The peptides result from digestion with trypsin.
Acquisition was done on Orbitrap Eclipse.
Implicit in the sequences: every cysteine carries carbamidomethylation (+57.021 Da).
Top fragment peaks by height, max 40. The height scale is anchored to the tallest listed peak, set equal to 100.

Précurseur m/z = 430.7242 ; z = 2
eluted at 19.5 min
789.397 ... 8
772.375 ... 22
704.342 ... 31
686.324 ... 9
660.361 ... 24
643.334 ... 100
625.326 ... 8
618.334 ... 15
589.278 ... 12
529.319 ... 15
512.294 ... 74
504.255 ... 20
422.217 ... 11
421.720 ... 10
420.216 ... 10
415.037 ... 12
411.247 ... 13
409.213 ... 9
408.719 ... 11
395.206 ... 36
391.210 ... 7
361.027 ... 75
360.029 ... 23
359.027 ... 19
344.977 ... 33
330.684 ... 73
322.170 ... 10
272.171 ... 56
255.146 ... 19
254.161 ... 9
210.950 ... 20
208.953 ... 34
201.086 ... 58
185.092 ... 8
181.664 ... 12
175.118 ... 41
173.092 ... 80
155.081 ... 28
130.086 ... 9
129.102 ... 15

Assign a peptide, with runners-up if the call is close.
AEMTRPR
Chance of being right: 99%
Lower-ranked matches: nothing close

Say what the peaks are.
173.092 → a2
175.118 → y1
201.086 → b2
254.161 → y2-H2O
255.146 → y2-NH3
272.171 → y2
322.170 → y5-NH3²⁺
330.684 → y5²⁺
395.206 → y6²⁺
411.247 → y3-NH3
421.720 → parent-H2O²⁺
512.294 → y4-NH3
529.319 → y4
589.278 → b5
643.334 → y5-NH3
660.361 → y5
686.324 → b6
772.375 → y6-NH3
789.397 → y6

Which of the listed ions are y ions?
y1, y2, y4, y5 and y6.

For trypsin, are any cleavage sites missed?
No missed sites.

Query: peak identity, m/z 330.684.
m/z 330.684: y5²⁺, the last 5 residues (MTRPR), charge 2+.

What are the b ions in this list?
b2, b5 and b6.